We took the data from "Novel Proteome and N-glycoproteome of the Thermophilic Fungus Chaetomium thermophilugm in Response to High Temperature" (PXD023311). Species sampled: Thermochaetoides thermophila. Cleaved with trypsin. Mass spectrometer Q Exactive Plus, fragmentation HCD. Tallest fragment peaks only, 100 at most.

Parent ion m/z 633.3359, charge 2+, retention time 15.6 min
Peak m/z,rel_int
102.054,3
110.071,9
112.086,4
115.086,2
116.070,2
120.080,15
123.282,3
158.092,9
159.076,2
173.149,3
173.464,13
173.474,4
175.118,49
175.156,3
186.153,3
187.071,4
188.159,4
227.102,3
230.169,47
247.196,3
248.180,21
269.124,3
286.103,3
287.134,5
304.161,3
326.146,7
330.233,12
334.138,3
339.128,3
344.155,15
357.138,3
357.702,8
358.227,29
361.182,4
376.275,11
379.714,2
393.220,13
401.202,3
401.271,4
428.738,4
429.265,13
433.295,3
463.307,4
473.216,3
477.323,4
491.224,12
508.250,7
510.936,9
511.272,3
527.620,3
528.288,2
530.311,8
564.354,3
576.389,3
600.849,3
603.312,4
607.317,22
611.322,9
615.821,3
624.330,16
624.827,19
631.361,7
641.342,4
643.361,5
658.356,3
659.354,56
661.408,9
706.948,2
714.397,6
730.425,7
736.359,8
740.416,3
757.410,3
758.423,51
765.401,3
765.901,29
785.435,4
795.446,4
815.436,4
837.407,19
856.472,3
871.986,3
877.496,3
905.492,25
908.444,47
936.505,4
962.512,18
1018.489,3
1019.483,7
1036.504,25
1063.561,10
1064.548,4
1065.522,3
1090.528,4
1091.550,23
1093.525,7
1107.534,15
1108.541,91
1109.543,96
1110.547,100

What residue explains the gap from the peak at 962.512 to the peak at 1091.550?
Measured gap 129.038 versus residue mass 129.043: a match to glutamate (E).

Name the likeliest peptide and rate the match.
[+229.1629]-QATEVFGER (0.99)

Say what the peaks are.
y1 = 175.12, y2 = 304.16, y3 = 361.18, y4 = 508.25, y5 = 607.32, y6 = 736.36, y7 = 837.41, y8 = 908.44, b1 = 358.23, b2 = 429.27, b3 = 530.31, b4 = 659.35, b5 = 758.42, b6 = 905.49, b7 = 962.51, b8 = 1091.55, y1-17 = 158.09, y2-17 = 287.13, y3-17 = 344.16, y4-17 = 491.22, b4-18 = 641.34, b5-18 = 740.42, a1 = 330.23, a2 = 401.27, a4 = 631.36, a5 = 730.43, a6 = 877.50, a8 = 1063.56, p-18(2+) = 624.33, p-17(2+) = 624.83, internal GE-28 = 159.08, internal GE = 187.07, internal FGE = 334.14, internal ATEV = 401.20, immonium E = 102.05, immonium R-17 = 112.09, immonium F = 120.08, intact tag = 230.17

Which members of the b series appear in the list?
b1, b2, b3, b4, b5, b6, b7 and b8.

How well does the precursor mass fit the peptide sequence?
With a calculated m/z of 633.3380, the error comes to -3.3 ppm.

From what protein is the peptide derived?
Mannosyl-oligosaccharide glucosidase (CTHT_0061620, G0SFD1, Chaetomium thermophilum), residues 323 to 331.

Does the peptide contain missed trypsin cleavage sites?
Missed sites: 0.